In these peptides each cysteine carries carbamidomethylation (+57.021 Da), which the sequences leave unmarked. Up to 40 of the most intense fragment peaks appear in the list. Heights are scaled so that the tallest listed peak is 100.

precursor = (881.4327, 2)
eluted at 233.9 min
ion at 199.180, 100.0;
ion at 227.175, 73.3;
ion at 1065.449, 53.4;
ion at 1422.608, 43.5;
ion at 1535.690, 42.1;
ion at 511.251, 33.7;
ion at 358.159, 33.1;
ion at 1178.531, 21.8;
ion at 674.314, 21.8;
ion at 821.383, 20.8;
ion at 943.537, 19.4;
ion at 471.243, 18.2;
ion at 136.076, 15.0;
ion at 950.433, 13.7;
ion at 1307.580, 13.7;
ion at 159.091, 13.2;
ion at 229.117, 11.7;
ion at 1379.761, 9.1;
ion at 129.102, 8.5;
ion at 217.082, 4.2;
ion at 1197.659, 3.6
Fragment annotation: y4 at 511.251, y5 +Y at 674.314, y6 +F at 821.383, y7 +E at 950.433, y8 +D at 1065.449, y9 +I at 1178.531, y10 +E at 1307.580, y11 +D at 1422.608, y12 +L at 1535.690, b2 +LL at 227.175, y1-H2O at 129.102, a2 at 199.180, internal-LD at 229.117, internal-LDE at 358.159, internal-LLDE at 471.243, Y immonium at 136.076
Top candidate: LLLDEIDEFYSNYK (99%)
Elemental formula: C82H120N16O27
Mass error: -0.0 ppm
Explained intensity: 91%
Bonds covered: 9 of 13
Source protein: L-aspartate oxidase (nadB, Q88MZ2)
Location: 469-482
Taxon: Pseudomonas putida
Order not shown by the fragments: S11-K14

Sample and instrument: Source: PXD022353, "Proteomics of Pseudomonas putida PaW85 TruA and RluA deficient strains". Sample species: Pseudomonas putida KT2440. Sample details: strain: PaW85 (KT2440 isogenic); material: whole cells; genotype: truA deletion; medium: M9 glucose + casamino acids; time: mid-log phase. Proteolysis was carried out with trypsin. The instrument was LTQ Orbitrap XL.